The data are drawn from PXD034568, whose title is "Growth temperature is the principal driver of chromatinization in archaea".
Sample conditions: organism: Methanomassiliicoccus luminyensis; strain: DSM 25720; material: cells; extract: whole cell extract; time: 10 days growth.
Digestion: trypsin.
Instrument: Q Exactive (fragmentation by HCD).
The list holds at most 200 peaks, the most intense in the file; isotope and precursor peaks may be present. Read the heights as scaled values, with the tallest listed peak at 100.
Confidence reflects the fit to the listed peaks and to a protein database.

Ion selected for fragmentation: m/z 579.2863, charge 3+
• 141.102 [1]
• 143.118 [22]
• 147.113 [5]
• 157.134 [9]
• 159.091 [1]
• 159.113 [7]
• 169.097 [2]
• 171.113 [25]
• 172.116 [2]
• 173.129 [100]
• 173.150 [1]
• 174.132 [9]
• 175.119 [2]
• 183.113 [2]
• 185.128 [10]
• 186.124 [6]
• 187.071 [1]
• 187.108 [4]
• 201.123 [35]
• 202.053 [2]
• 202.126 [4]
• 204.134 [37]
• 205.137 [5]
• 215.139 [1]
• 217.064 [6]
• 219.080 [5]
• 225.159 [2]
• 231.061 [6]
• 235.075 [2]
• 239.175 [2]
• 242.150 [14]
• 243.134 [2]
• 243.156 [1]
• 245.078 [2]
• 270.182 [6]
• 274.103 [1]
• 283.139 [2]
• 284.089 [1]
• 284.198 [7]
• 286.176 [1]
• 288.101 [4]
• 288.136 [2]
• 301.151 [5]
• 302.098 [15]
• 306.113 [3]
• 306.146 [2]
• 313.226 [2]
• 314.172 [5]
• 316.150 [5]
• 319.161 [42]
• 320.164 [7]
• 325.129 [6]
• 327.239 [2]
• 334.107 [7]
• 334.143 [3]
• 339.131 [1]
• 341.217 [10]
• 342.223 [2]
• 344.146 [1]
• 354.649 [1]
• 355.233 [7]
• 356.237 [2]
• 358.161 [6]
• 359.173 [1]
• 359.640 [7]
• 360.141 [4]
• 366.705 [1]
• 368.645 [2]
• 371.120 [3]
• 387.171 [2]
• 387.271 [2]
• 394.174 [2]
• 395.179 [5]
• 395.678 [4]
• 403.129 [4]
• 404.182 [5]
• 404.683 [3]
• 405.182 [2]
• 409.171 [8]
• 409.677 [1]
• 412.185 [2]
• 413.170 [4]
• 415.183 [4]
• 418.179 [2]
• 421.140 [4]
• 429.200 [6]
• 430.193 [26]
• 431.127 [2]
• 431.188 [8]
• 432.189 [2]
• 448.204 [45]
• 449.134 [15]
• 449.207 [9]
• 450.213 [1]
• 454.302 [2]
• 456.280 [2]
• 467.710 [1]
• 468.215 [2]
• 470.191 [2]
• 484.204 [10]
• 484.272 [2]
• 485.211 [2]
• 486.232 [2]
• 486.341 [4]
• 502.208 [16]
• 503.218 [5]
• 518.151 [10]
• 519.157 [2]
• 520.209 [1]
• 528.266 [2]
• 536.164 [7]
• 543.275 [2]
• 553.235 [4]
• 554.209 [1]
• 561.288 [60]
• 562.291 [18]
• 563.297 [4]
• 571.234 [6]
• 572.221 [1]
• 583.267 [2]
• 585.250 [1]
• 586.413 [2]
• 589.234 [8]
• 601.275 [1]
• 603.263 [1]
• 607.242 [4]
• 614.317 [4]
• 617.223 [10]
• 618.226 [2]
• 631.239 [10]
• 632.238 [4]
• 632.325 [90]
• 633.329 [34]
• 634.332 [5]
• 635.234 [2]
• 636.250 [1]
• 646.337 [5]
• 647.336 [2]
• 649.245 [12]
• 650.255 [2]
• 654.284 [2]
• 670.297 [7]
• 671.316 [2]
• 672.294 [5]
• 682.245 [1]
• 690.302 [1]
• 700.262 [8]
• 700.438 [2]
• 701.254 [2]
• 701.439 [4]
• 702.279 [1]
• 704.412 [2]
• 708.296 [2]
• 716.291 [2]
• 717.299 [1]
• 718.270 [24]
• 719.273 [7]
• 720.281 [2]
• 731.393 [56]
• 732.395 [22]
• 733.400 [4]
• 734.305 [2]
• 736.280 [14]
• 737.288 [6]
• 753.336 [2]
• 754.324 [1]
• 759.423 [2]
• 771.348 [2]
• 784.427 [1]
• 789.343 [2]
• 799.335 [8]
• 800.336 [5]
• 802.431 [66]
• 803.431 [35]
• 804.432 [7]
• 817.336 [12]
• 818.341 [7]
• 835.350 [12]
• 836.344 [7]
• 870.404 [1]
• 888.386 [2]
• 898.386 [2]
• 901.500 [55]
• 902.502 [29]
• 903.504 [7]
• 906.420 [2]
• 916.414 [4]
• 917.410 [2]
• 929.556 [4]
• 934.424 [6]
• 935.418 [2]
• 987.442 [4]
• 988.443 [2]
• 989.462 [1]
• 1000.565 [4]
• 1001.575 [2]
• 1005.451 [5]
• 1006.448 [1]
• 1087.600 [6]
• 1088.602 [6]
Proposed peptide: unknown
Measured neutral mass: 1734.837 Da